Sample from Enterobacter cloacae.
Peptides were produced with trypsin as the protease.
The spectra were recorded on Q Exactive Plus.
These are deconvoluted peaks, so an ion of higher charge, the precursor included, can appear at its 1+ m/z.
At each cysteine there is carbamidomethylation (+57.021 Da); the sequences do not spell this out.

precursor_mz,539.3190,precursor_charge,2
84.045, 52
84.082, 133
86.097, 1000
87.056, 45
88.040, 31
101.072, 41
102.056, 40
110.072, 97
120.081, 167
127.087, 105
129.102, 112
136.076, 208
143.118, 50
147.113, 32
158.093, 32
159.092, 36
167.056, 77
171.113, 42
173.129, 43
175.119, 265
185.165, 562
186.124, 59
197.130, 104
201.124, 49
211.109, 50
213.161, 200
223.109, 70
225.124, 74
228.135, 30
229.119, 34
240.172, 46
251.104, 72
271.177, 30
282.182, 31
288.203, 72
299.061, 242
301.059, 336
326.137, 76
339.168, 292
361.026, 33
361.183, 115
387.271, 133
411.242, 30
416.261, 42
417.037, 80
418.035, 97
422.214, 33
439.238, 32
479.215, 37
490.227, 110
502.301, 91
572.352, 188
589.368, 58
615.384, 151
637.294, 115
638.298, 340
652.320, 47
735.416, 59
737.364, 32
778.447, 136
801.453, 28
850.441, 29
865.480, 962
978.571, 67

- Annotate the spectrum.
  Imm-L/I (86.097); Imm-D (88.040); Imm-Y (136.076); y1-NH3 (158.093); internal LS-CO (173.129); y1 (175.119); a2 (185.165); internal LS (201.124); b2 (213.161); internal SY-CO (223.109); internal LD (229.119); internal SY (251.104); y2-NH3 (271.177); b3-H2O (282.182); y2 (288.203); y3 (387.271); internal SYLD (479.215); y4 (502.301); y5 (615.384); y6 (778.447); y7 (865.480); y8 (978.571)

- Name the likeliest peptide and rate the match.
  - VLSYLDVLR [99%]

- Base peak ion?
  m/z 86.097 is assigned as Imm-L/I, that is, the immonium ion of leucine or isoleucine.

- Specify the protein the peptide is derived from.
  NADPH-dependent 2,4-dienoyl-CoA reductase (WP5S18C02_42910, A0A6S5KDI6), residues 482 to 490 (not unique: other genes encoding it, 8).